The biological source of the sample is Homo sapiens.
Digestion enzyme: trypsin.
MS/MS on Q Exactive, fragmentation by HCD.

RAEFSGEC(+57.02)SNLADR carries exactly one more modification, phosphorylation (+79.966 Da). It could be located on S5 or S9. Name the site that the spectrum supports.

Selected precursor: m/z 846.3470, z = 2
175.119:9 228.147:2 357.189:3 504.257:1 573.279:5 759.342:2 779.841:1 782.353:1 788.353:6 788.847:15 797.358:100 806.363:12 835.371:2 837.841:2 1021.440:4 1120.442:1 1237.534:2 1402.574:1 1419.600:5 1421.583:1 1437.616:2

The modification must be on S5, not on S9, to fit y7 at 835.371 and y9 at 1021.440. Site = S5; peptide = RAEFS(+79.97)GEC(+57.02)SNLADR.

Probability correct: 0.99
Peaks accounted for: 175.119 (y1) | 228.147 (b2) | 357.189 (b3) | 504.257 (b4) | 573.279 (b5-H3PO4) | 759.342 (b7-H3PO4) | 797.358 (precursor-H3PO4 2+) | 835.371 (y7) | 837.841 (precursor-NH3 2+) | 1021.440 (y9) | 1120.442 (b10-H3PO4) | 1237.534 (y11-H3PO4) | 1419.600 (b13-H3PO4) | 1437.616 (y13-H3PO4)